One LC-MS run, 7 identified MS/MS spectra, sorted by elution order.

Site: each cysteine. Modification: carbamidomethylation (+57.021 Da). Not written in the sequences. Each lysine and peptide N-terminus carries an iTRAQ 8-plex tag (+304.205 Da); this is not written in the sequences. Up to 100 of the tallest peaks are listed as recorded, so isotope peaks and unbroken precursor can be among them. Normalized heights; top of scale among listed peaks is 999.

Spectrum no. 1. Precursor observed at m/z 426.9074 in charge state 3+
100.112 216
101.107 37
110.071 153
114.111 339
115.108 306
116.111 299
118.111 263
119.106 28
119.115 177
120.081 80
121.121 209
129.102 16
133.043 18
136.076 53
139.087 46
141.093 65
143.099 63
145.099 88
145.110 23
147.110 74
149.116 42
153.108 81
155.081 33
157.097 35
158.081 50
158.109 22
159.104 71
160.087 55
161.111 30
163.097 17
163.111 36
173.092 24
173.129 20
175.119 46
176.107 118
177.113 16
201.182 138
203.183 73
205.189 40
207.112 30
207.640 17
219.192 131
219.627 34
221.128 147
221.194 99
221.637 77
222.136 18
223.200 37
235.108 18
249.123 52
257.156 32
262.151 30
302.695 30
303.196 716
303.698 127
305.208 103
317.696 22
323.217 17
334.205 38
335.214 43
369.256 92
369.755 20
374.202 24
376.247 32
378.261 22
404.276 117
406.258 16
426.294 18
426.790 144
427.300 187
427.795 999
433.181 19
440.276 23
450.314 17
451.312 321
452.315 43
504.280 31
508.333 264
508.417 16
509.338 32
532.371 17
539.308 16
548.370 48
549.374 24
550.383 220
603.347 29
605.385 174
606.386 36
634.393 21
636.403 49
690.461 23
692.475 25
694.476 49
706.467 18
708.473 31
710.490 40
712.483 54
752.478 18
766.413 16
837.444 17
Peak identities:
ion	m/z
y1	175.119
y4	504.280
y5	603.347
y6	766.413
y7	837.444
b1(2+)	221.637
b2(2+)	257.156
H immonium	110.071
Y immonium	136.076
tag reporter	114.111
tag reporter	115.108
tag reporter	116.111
tag reporter	118.111
tag reporter	119.106
tag reporter	119.115
tag reporter	121.121
b1(2+)+i	222.136
Candidate: HAYVVTER [0.90]
Modified residues: only the fixed ones | Calculated mass: 1277.7035 Da | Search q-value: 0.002 | Observed mass: 1277.700 Da | Order not fixed by the main ion series: V5-E7

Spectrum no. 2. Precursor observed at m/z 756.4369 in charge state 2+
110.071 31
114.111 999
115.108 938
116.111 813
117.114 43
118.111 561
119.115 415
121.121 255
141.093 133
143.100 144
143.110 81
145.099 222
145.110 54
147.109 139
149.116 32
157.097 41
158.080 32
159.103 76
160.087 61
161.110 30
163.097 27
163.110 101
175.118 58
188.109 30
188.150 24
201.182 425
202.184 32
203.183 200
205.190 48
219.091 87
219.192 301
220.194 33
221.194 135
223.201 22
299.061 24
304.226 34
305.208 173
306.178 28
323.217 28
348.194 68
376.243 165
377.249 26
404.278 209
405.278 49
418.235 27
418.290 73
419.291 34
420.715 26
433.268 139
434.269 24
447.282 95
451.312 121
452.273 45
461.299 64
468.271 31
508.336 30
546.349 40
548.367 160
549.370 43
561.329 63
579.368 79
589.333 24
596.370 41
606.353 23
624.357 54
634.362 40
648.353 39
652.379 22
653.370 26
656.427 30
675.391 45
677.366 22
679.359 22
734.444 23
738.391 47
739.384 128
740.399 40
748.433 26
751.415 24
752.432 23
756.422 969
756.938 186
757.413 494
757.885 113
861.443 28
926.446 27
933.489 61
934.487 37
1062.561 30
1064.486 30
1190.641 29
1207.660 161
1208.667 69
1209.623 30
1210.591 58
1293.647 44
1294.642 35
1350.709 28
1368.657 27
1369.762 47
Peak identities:
ion	m/z
y1	451.312
y2	508.336
y3	579.368
y5	751.415
b1	433.268
b2	561.329
b3	648.353
b6	933.489
y4-17	677.366
y8-17	1062.561
prec(2+)	756.422
tag ion	305.208
tag reporter	114.111
tag reporter	115.108
tag reporter	116.111
tag reporter	117.114
tag reporter	118.111
tag reporter	119.115
tag reporter	121.121
b1+i	434.269
b6+i	934.487
Candidate: QQSLGDAGK [0.90]
Modified residues: only the fixed ones | Calculated mass: 1510.8565 Da | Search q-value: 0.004 | Observed mass: 1510.859 Da | Order not fixed by the main ion series: G5-D6

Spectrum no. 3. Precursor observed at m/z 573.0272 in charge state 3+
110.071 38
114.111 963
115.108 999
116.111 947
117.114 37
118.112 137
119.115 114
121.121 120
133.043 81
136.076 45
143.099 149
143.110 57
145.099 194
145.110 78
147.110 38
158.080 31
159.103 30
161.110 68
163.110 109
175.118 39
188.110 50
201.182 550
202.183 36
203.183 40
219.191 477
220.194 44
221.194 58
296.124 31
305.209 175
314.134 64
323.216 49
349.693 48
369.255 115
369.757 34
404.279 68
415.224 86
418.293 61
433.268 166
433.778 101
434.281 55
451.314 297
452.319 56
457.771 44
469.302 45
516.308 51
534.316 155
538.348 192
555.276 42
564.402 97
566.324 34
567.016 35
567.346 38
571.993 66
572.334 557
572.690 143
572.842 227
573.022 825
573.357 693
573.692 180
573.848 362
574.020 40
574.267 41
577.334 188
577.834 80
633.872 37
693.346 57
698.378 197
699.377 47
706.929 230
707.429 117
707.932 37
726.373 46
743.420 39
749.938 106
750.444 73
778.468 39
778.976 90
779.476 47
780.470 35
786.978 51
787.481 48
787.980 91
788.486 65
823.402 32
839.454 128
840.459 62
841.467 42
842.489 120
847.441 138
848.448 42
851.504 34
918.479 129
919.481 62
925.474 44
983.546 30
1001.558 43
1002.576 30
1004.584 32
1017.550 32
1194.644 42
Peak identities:
ion	m/z
y1	451.314
y2	564.402
y4	780.470
y5	851.504
b1(2+)	369.255
b2(2+)	433.778
b3(2+)	469.302
b5(2+)	577.334
b6(2+)	633.872
prec-18(3+)	567.016
prec(3+)	573.022
tag ion	305.209
tag reporter	114.111
tag reporter	115.108
tag reporter	116.111
tag reporter	117.114
tag reporter	118.112
tag reporter	119.115
tag reporter	121.121
b1(2+)+i	369.757
b2(2+)+i	434.281
y1+i	452.319
prec-18(3+)+i	567.346
prec(3+)+i	573.357
prec(3+)+2i	573.692
b5(2+)+i	577.834
Candidate: KEATDLK [0.90]
Modified residues: only the fixed ones | Calculated mass: 1716.0550 Da | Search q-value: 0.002 | Observed mass: 1716.060 Da | Order not fixed by the main ion series: T4-D5

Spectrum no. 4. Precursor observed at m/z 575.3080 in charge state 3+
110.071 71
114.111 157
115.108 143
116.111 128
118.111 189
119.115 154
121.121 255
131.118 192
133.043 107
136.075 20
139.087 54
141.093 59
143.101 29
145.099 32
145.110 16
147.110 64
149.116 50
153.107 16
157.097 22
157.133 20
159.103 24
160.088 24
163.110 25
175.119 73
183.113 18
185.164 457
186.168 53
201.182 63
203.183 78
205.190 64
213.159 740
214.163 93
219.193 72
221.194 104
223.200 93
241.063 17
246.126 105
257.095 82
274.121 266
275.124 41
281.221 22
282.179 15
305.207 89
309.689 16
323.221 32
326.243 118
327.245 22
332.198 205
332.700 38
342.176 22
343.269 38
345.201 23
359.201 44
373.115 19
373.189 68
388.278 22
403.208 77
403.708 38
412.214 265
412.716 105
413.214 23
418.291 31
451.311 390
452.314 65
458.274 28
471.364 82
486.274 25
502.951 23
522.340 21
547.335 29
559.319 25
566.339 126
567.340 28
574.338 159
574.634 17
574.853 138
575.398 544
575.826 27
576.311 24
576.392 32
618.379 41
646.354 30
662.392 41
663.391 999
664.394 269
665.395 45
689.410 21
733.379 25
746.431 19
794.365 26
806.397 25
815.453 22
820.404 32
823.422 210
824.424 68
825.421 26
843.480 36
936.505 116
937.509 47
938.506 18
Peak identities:
ion	m/z
y1	175.119
y3	359.201
y4	458.274
y5	559.319
y6	646.354
y7	733.379
y8	820.404
b1	418.291
b2	547.335
b3	618.379
b4	689.410
b5	746.431
y3-17	342.176
b6-18	815.453
tag reporter	114.111
tag reporter	115.108
tag reporter	116.111
tag reporter	118.111
tag reporter	119.115
tag reporter	121.121
Candidate: LEAAGSASSSTVPSR [0.90]
Modified residues: only the fixed ones | Calculated mass: 1722.9055 Da | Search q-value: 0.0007 | Observed mass: 1722.902 Da | Order not fixed by the main ion series: S6-A7, P13-S14

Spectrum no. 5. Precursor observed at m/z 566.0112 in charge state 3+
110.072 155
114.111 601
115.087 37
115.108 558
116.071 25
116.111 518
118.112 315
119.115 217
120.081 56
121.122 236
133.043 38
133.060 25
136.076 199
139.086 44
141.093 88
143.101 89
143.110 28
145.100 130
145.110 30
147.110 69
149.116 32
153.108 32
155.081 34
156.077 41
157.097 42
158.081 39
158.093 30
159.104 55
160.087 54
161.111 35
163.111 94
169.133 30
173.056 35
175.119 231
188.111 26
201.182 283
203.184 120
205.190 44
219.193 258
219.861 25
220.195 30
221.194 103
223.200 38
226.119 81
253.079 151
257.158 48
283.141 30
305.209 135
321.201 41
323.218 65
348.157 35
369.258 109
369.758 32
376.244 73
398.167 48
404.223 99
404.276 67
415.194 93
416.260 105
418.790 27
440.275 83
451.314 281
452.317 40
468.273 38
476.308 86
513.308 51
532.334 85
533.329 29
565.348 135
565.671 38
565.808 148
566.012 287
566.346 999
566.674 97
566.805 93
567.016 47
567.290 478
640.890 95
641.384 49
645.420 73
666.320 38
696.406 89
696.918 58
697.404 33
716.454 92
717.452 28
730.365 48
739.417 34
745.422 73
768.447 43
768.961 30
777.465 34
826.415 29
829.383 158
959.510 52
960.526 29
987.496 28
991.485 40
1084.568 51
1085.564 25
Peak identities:
ion	m/z
y1	175.119
y3	416.260
y6	745.422
y8	959.510
b1(2+)	369.258
b2(2+)	418.790
b3(2+)	476.308
b6(2+)	640.890
y1-17	158.093
prec(3+)	566.012
tag reporter	114.111
tag reporter	115.108
tag reporter	116.111
tag reporter	118.112
tag reporter	119.115
tag reporter	121.122
b1(2+)+i	369.758
Candidate: KVDTLDIQR [0.90]
Modified residues: only the fixed ones | Calculated mass: 1695.0140 Da | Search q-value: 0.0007 | Observed mass: 1695.012 Da | Order not fixed by the main ion series: T4-D6, I7-Q8

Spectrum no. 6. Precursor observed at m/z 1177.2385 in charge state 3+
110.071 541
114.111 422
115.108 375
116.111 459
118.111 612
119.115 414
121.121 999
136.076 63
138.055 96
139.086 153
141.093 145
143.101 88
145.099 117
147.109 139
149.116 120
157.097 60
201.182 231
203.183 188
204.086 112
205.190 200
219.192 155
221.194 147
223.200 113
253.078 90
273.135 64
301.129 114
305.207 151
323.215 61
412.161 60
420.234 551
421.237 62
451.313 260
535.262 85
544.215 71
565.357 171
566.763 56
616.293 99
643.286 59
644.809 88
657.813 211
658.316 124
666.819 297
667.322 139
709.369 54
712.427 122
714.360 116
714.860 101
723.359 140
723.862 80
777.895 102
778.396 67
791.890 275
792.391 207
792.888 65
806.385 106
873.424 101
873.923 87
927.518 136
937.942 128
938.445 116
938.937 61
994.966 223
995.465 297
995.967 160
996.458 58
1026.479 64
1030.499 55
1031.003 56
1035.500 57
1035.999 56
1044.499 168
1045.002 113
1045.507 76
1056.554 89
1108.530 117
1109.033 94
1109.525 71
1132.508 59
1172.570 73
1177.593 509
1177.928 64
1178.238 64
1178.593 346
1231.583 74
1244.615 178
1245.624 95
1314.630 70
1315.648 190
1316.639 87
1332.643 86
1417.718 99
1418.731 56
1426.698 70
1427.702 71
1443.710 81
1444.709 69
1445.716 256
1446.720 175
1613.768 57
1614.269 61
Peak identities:
ion	m/z
y1	451.313
y2	565.357
y3	712.427
y5	927.518
y6	1056.554
y8	1244.615
y9	1315.648
y10	1443.710
b8-17	1314.630
b8-17(2+)	657.813
b9-18	1426.698
b9-17	1427.702
b9-17(2+)	714.360
b14-17(2+)	1035.500
H immonium	110.071
Y immonium	136.076
tag reporter	114.111
tag reporter	115.108
tag reporter	116.111
tag reporter	118.111
tag reporter	119.115
tag reporter	121.121
b8-17(2+)+i	658.316
b9-17(2+)+i	714.860
b14-17(2+)+i	1035.999
y8+i	1245.624
y10+i	1444.709
Candidate: NDRDYYVTIHYENVQAGMESQFNK [0.95]
Modified residues: only the fixed ones | Calculated mass: 3528.7193 Da | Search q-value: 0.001 | Observed mass: 3528.694 Da | Order not fixed by the main ion series: N1-V14, G17-M18, S20-Q21

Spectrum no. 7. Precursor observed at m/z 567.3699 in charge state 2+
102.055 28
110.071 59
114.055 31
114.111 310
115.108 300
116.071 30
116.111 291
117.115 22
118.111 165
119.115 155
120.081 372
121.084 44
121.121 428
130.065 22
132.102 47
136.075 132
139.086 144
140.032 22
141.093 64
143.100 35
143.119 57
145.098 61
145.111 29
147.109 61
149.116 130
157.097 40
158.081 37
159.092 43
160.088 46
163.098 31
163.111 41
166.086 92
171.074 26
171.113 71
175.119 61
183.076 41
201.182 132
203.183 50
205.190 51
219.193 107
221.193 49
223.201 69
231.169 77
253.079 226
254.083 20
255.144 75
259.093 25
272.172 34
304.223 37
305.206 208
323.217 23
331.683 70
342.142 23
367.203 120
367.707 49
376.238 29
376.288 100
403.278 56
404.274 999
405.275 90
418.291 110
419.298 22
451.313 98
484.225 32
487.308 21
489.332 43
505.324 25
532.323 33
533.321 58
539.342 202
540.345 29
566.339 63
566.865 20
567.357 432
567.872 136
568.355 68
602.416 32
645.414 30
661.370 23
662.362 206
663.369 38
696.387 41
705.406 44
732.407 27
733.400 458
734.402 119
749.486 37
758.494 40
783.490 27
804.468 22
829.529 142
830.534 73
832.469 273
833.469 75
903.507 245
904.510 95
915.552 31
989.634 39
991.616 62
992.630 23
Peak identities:
ion	m/z
y1	175.119
y2	272.172
y4	532.323
y5	645.414
y6	758.494
b2	489.332
b3	602.416
b4	749.486
y2-17	255.144
tag reporter	114.111
tag reporter	115.108
tag reporter	116.111
tag reporter	117.115
tag reporter	118.111
tag reporter	119.115
tag reporter	121.121
Candidate: ALLFLPR [0.90]
Modified residues: only the fixed ones | Calculated mass: 1132.7275 Da | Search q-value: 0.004 | Observed mass: 1132.725 Da | Order not fixed by the main ion series: none

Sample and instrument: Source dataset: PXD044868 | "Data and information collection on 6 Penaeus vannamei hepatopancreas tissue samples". Sample source (organism): Penaeus vannamei. Sample conditions: material: hepatopancreas; treatment: white spot syndrome virus infection; time: 12 h post infection. Proteolysis was carried out with trypsin. Analysis was carried out on Q Exactive HF.